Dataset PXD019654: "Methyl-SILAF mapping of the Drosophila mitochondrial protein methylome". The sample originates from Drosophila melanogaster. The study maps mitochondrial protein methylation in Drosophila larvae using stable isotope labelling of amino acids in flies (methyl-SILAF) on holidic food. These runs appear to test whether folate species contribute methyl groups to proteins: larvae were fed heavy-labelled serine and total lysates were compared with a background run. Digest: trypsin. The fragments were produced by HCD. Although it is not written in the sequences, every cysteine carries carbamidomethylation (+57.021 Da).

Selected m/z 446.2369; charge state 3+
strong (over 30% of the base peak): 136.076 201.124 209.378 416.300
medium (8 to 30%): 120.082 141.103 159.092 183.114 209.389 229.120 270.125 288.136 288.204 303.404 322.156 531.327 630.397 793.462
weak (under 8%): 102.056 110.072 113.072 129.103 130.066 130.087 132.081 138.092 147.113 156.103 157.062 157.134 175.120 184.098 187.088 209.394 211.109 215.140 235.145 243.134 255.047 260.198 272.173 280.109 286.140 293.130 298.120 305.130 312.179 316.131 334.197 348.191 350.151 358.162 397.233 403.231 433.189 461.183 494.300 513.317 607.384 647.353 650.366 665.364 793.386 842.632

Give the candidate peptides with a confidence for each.
1) DLEWYVDLRK - 99%

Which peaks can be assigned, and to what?
m/z 102.056: immonium E
m/z 129.103: y1-H2O
m/z 130.087: y1-NH3
m/z 136.076: immonium Y
m/z 147.113: y1
m/z 159.092: immonium W
m/z 201.124: a2
m/z 211.109: b2-H2O
m/z 215.140: internal LE-CO
m/z 229.120: b2
m/z 243.134: internal LE
m/z 288.136: internal EW-CO
m/z 298.120: internal EW-H2O
m/z 316.131: internal EW
m/z 322.156: internal WY-CO
m/z 350.151: internal WY
m/z 358.162: b3
m/z 397.233: y6++
m/z 416.300: y3
m/z 513.317: y4-H2O
m/z 531.327: y4
m/z 630.397: y5
m/z 793.462: y6

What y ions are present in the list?
y1, y3, y4, y5 and y6.

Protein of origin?
asparagine--tRNA ligase (AsnRS-m, Q7JZR5), residues 410 to 419.